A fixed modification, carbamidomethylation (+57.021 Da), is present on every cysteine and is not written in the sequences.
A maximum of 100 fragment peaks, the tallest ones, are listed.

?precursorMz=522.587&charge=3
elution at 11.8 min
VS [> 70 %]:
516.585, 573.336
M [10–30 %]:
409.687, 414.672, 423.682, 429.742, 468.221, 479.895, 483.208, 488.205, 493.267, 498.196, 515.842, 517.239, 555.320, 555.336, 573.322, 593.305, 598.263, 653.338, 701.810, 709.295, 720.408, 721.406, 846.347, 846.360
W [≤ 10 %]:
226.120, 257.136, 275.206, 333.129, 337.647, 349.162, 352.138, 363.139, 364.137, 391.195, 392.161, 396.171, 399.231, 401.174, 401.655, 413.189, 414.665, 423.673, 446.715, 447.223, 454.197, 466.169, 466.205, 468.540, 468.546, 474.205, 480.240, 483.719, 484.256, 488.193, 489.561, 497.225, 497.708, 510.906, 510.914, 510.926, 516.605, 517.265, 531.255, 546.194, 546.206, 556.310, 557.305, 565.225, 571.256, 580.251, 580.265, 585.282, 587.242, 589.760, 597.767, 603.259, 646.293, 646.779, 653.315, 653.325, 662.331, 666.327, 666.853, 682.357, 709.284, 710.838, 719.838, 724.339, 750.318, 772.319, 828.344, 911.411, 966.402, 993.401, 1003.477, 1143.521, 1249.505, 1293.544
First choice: ENHAEQHFPSNKK
How sure: 99%
Monoisotopic mass: 1564.7383 Da
Backbone bonds with an ion: 6 of 12
From protein: Dihydromethanophenazine:CoB--CoM heterodisulfide reductase subunit D (NEF87_004857, A0ABY6HYH4)
Residues: 455-467
Marked peaks:
  275.206 y2
  573.336 y5
  720.408 y6
  493.267 y8^2
  593.305 y10^2
  709.295 b6
  846.347 b7
  423.682 b7^2
  993.401 b8
  555.320 y5-18
  556.310 y5-17
  484.256 y8-18^2
  653.315 y11-17^2
  363.139 b3-18
  828.344 b7-18
  414.672 b7-18^2
  488.205 b8-18^2
  580.251 b10-18^2
  701.810 b12-17^2
  516.585 p-18^3
  466.205 int(HAEQ)

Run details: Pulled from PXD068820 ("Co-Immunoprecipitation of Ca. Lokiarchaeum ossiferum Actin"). The biological material was derived from Candidatus Lokiarchaeum ossiferum. The sample: material: formaldehyde-crosslinked cell lysate; treatment: IgG beads (control); extract: immunoprecipitation, on-bead digest. Digestion: trypsin. The spectra were recorded on timsTOF HT.